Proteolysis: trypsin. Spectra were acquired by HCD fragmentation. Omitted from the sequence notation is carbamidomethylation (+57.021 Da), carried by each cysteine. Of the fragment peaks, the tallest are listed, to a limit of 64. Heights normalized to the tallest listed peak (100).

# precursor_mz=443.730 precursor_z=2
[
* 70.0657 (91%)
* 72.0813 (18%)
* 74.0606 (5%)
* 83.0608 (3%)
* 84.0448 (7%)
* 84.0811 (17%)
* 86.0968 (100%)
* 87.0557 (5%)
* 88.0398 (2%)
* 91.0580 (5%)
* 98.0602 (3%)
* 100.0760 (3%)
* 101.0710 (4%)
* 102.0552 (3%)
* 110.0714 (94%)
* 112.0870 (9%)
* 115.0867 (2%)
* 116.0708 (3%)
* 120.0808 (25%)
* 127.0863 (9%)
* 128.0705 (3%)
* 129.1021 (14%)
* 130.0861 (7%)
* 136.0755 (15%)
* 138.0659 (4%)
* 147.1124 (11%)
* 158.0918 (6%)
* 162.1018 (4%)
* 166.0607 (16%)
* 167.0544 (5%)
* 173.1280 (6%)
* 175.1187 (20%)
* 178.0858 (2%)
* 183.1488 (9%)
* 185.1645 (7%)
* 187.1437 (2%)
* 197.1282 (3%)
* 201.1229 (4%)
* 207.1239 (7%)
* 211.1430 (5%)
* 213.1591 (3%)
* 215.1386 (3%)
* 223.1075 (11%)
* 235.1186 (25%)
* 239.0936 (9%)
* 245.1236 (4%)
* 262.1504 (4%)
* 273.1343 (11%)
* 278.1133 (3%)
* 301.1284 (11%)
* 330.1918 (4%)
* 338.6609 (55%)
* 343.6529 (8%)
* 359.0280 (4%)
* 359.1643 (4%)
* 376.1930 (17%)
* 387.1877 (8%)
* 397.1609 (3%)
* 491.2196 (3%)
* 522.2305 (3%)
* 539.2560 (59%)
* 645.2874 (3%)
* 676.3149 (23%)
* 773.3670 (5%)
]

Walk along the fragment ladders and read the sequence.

The precursor at m/z 443.730, charge 2+, has a neutral mass of 885.445 Da.

y ions: C-terminus first, starting mass water plus a proton (19.018):
y1 175.1187: +156.1009 = R
y2 262.1504: +87.0317 = S
y3 376.1930: +114.0426 = N
y4 539.2560: +163.0630 = Y
y5 676.3149: +137.0589 = H
y6 773.3670: +97.0521 = P
Subtracting the last y ion from MH+: 113.09 = L/I

Record: peptide LPHYNSR, matched; mass 885.446 Da, calculated. The steps do not tell L from I, so the letters chosen there are not shown by the ladders.

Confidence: very high, 99%
Peaks accounted for:
m/z 86.0968: immonium L/I
m/z 110.0714: immonium H
m/z 70.0657: immonium P
m/z 539.2560: y4
m/z 338.6609: y5++
m/z 235.1186: internal PH
m/z 676.3149: y5
m/z 175.1187: y1
m/z 376.1930: y3
m/z 136.0755: immonium Y
m/z 301.1284: internal HY
m/z 273.1343: internal HY-CO
m/z 112.0870: immonium R-NH3
m/z 183.1488: a2
m/z 387.1877: y6++
m/z 207.1239: internal PH-CO
m/z 158.0918: y1-NH3
m/z 211.1430: b2
m/z 773.3670: y6
m/z 87.0557: immonium N
m/z 245.1236: y2-NH3
m/z 262.1504: y2
m/z 359.1643: y3-NH3
m/z 330.1918: b3-H2O
m/z 522.2305: y4-NH3
m/z 278.1133: internal YN